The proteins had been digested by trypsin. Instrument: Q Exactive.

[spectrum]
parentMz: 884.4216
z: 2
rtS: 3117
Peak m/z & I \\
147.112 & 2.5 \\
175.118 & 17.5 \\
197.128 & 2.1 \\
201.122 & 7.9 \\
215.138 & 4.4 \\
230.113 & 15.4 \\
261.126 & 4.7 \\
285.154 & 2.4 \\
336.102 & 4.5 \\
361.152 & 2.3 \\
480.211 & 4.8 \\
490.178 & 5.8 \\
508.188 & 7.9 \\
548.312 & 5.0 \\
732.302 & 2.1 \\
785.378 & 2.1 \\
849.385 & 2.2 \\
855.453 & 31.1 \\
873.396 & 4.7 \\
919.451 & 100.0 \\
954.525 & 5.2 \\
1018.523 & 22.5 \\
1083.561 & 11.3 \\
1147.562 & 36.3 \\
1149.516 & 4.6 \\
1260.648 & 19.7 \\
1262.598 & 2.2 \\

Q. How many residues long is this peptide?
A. Peptide length = 17 residues.

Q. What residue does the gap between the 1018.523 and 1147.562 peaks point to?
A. A residue mass of 129.043, that of glutamate (E), matches the observed gap of 129.039.

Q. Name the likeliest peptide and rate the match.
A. TAGMM(ox)IEVPSAALM(ox)ADK
Estimated probability: 0.95

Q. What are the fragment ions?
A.
y1: 147.112
int. VP: 197.128
b3: 230.113
int. M(ox)I: 261.126
int. GMM(ox): 336.102
b4: 361.152
y4: 480.211
b5-H2O: 490.178
b5: 508.188
b7-H2O: 732.302
b8-CH4SO: 785.378
b8: 849.385
y9-CH4SO: 855.453
y9: 919.451
y10-CH4SO: 954.525
y10: 1018.523
y11-CH4SO: 1083.561
y11: 1147.562
y12: 1260.648

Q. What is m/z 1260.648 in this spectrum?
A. Peak m/z 1260.648 -> y12: the last 12 residues (IEVPSAALMADK), charge 1+.

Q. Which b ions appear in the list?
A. b3, b4, b5 and b8.